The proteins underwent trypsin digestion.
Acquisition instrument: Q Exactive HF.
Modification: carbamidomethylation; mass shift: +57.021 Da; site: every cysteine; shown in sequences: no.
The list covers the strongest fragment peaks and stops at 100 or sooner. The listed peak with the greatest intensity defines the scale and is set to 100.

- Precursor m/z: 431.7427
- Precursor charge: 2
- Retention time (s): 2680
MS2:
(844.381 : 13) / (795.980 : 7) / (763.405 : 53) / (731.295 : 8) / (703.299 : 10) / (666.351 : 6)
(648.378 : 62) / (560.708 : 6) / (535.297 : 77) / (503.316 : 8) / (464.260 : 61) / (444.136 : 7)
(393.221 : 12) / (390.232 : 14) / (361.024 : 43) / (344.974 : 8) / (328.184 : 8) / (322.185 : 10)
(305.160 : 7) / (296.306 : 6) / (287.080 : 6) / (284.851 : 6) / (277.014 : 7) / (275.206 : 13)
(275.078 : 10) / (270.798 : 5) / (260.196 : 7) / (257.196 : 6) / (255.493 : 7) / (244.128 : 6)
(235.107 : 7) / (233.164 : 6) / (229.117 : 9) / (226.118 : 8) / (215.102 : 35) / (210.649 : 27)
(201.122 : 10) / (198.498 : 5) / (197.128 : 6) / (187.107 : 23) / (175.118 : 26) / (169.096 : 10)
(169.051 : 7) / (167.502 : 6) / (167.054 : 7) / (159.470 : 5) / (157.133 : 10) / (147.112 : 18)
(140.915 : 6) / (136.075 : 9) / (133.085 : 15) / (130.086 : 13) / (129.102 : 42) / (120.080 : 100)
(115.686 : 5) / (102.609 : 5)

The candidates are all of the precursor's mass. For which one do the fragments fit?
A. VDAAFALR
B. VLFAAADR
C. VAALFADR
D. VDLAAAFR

Answer: D

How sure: 0.99
What each peak is: 120.080 is imm F | 175.118 is y(1)+ | 187.107 is a(2)+ | 201.122 is internal-DL-CO | 215.102 is b(2)+ | 229.117 is internal-DL | 305.160 is y(2)-NH3+ | 322.185 is y(2)+ | 328.184 is b(3)+ | 393.221 is y(3)+ | 464.260 is y(4)+ | 535.297 is y(5)+ | 648.378 is y(6)+ | 763.405 is y(7)+